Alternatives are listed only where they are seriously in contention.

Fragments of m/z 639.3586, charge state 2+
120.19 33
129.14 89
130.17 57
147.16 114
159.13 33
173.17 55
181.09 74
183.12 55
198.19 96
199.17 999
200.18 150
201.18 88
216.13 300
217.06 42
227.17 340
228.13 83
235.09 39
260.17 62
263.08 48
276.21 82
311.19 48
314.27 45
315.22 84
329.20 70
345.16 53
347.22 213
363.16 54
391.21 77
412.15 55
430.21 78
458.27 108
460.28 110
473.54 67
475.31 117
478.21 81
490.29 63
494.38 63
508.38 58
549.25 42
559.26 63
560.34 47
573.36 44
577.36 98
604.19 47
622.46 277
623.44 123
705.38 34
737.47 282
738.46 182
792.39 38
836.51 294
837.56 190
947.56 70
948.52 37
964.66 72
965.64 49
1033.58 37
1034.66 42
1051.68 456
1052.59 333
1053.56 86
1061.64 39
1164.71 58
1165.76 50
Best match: ILSQVDFQSIK
ID confidence: 99%
Calculated mass: 1276.7027 Da; Bonds covered: 10 of 10; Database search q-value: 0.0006; From protein: WSC domain-containing protein (FOXG_13095, A0A0J9WSF2); Location: 590-600; Organism: Fusarium oxysporum; Measured neutral mass: 1276.703 Da; Residues the ladder does not order: none
Peak labels: 147.16 -> y1; 260.17 -> y2; 347.22 -> y3; 475.31 -> y4; 622.46 -> y5; 737.47 -> y6; 836.51 -> y7; 964.66 -> y8; 1051.68 -> y9; 1164.71 -> y10; 227.17 -> b2; 314.27 -> b3; 129.14 -> y1-H2O; 329.20 -> y3-H2O; 458.27 -> y4-NH3; 947.56 -> y8-NH3; 1033.58 -> y9-H2O; 1034.66 -> y9-NH3; 199.17 -> a2; 120.19 -> Imm-F; 623.44 -> y5 iso1; 837.56 -> y7 iso1; 948.52 -> y8-NH3 iso1; 965.64 -> y8 iso1; 1052.59 -> y9 iso1; 1165.76 -> y10 iso1

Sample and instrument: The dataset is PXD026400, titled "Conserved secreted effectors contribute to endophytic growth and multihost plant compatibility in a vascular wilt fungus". The sample was taken from Fusarium oxysporum f. sp. lycopersici 4287. Conditions of this sample: strain: 4287; extract: secreted proteins, 3 kDa cutoff concentrate, in-gel trypsin digest. Proteolysis: trypsin. Acquired on LTQ Orbitrap Elite. The fragment scans are low resolution (about ±0.5 m/z).